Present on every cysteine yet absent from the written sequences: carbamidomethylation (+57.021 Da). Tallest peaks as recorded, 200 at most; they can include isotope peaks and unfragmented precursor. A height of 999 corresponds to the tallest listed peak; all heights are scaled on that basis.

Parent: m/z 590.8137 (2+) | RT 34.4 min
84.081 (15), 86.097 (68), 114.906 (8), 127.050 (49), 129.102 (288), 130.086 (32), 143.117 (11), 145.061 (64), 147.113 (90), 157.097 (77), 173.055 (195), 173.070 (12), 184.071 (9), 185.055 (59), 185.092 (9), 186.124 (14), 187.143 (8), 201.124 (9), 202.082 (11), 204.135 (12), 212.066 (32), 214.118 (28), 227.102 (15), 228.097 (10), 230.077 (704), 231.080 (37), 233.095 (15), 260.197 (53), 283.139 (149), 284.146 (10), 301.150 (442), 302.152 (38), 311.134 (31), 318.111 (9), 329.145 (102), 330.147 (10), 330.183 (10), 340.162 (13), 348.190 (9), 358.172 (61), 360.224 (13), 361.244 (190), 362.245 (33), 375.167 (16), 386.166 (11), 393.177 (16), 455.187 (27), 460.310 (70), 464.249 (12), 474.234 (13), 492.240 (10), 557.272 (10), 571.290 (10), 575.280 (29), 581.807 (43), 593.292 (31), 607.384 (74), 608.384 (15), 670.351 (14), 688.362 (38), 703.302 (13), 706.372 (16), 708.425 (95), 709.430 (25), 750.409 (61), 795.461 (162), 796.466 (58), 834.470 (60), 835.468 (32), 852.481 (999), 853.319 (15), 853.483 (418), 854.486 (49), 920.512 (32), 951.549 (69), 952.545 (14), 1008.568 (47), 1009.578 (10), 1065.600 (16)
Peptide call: N(+0.98)GGVGSTFVTLK
Confidence: 99%
Modifications: deamidation on N1
Formula: C52H85N13O18
Calculated mass: 1179.6136 Da
Explained intensity: 87%
Bond coverage: 11 of 11
Protein: Neuropeptide (NEZAVI_LOCUS12222, A0A9P0HKX8)
Taxon: Nezara viridula
Annotation: 852.481 = y8, 230.077 = b3, 301.150 = a4, 853.483 = y8 isotope, 129.102 = y1-H2O, 173.055 = b2, 361.244 = y3, 795.461 = y7, 329.145 = b4, 708.425 = y6, 147.113 = y1, 157.097 = int GV, 607.384 = y5, 460.310 = y4, 951.549 = y9, 86.097 = immonium L/I, 145.061 = a2, 358.172 = a5, 834.470 = y8-H2O, 796.466 = y7 isotope, 260.197 = y2, 854.486 = y8 2nd isotope, 1008.568 = y10, 581.807 = precursor-H2O^2, 302.152 = a4 isotope, 231.080 = b3 isotope, 362.245 = y3 isotope, 212.066 = b3-H2O, 130.086 = y1-NH3, 835.468 = y8-H2O isotope, 311.134 = b4-H2O, 214.118 = int GGV, 455.187 = b6-H2O, 709.430 = y6 isotope, 1065.600 = y11, 393.177 = int GSTF, 608.384 = y5 isotope, 84.081 = immonium K-NH3, 952.545 = y9 isotope, 703.302 = b8-H2O, 202.082 = a3, 386.166 = b5, 1009.578 = y10 isotope, 330.183 = int TFV-H2O, 330.147 = b4 isotope, 348.190 = int TFV, 201.124 = int VT

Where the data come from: The sample was obtained from Nezara viridula. Recorded for this sample: material: salivary glands; sex and stage: mature female; extract: soluble protein extract, trypsin digest. The protease here was trypsin. Acquisition was done on Q Exactive Plus.